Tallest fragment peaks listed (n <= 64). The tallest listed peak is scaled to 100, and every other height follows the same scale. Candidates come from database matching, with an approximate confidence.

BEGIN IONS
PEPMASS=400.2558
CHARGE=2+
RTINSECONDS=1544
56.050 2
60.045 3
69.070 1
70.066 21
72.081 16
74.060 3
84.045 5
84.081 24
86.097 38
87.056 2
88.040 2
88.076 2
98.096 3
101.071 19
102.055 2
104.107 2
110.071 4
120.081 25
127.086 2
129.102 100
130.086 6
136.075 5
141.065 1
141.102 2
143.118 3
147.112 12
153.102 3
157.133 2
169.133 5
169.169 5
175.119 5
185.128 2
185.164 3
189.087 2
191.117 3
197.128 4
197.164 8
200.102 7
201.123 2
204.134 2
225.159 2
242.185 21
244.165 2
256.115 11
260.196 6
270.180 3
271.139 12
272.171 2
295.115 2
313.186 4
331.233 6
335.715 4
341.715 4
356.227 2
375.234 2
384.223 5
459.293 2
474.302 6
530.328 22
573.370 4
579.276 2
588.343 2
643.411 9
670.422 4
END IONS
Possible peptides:
1) (cam)-VIAQALK (highly likely)
PTMs: carbamidomethylation on the N-terminus; Formula: C36H66N10O10; Calculated mass: 798.4963 Da; Mass error: +0.9 ppm; Intensity explained: 64%; Bonds covered: 6 of 6; Measured neutral mass: 798.497 Da; Residues the ladder does not order: none
Assignments:
- 147.112: y1
- 260.196: y2
- 331.233: y3
- 459.293: y4
- 530.328: y5
- 643.411: y6
- 270.180: b2
- 130.086: y1-NH3
- 129.102: a1
- 242.185: a2
- 157.133: internal-IA-CO
- 185.128: internal-IA
- 200.102: internal-AQ
- 271.139: internal-AQA
- 313.186: internal-IAQ
- 384.223: internal-IAQA
- 72.081: immonium V
- 84.045: immonium Q-NH3
- 84.081: immonium K-NH3
- 86.097: immonium L/I
- 101.071: immonium Q

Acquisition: Recorded for this sample: material: liver. Proteolytic enzyme: trypsin. Fragmentation type: HCD.